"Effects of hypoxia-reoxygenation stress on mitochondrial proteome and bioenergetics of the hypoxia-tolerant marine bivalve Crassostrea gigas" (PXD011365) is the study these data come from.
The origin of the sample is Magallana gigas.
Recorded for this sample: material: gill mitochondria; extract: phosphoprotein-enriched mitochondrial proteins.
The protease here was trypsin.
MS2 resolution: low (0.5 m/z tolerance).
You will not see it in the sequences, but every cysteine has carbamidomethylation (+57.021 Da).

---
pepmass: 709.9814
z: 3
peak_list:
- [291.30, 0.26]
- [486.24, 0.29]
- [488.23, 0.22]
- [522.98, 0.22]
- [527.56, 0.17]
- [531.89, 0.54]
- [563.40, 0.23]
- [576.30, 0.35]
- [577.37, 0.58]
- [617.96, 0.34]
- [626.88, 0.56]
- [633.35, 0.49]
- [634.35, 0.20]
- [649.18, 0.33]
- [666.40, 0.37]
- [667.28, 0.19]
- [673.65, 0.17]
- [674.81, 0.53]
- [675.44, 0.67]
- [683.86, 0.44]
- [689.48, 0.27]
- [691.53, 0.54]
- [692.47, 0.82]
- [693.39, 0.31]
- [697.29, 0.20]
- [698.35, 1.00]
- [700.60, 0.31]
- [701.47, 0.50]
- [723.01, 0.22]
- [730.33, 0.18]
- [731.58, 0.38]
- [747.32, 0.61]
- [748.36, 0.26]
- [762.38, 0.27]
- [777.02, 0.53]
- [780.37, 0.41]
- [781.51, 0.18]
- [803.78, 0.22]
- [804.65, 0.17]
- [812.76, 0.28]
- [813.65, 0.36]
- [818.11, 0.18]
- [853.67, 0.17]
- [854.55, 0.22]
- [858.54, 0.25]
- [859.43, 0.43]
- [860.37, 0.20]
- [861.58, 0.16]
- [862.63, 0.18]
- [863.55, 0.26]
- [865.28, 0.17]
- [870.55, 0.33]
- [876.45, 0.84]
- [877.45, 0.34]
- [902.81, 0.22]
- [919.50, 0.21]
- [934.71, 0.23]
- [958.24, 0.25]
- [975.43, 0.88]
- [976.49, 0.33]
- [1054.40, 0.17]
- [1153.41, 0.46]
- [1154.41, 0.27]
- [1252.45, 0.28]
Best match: EMGADYINCVVENGGDLGSK
Reliability: 95%
Alternative assignments: none in contention
Theoretical neutral mass: 2126.9249 Da | Precursor mass error: -1.2 ppm | Matched intensity: 53% | Bonds covered: 13 of 19 | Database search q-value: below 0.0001 | Neutral mass: 2126.922 Da
Annotated peaks:
m/z 291.30: y3
m/z 576.30: y6
m/z 633.35: y7
m/z 747.32: y8
m/z 876.45: y9
m/z 975.43: y10
m/z 488.23: y10^2+
m/z 617.96: y12^2+
m/z 674.81: y13^2+
m/z 731.58: y14^2+
m/z 812.76: y15^2+
m/z 870.55: y16^2+
m/z 934.71: y18^2+
m/z 780.37: b7
m/z 1054.40: b9
m/z 1153.41: b10
m/z 577.37: b10^2+
m/z 1252.45: b11
m/z 626.88: b11^2+
m/z 691.53: b12^2+
m/z 777.02: b14^2+
m/z 919.50: b17^2+
m/z 730.33: y8-NH3
m/z 486.24: b5-H2O
m/z 649.18: b6-H2O
m/z 762.38: b7-H2O
m/z 634.35: y7 isotope
m/z 781.51: b7 isotope
m/z 877.45: y9 isotope
m/z 976.49: y10 isotope
m/z 1154.41: b10 isotope